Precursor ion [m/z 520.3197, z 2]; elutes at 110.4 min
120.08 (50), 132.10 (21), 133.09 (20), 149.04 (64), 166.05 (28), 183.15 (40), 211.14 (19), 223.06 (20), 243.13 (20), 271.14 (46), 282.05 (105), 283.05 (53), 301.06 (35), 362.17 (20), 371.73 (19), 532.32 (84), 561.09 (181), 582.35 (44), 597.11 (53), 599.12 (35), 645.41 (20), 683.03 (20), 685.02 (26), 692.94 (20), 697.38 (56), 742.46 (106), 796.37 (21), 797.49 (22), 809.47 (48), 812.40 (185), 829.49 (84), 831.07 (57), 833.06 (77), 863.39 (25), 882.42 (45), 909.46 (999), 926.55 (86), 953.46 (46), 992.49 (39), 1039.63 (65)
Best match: LPSPLPFRL, confident
Modified residues: none
Molecular formula: C51H82N12O11
Calculated mass: 1038.6226 Da
Matched intensity: 20%
Cleavages seen: 6 of 8
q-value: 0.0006
From protein: AP-4 complex subunit mu-1 (AP4M1, O00189)
Matched peaks: y1 = 132.10 | y4 = 532.32 | y5 = 645.41 | y6 = 742.46 | y6^2 = 371.73 | y7 = 829.49 | y8 = 926.55 | b2 = 211.14 | a2 = 183.15 | p = 1039.63 | immonium F = 120.08

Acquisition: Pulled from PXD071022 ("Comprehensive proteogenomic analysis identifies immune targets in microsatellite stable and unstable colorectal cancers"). Species sampled: Homo sapiens. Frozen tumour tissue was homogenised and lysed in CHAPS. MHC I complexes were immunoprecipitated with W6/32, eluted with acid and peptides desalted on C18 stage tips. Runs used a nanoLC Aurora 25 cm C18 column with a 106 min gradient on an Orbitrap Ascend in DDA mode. Digestion: none; peptides measured without protease treatment. The experiment used Orbitrap Ascend as its mass spectrometer.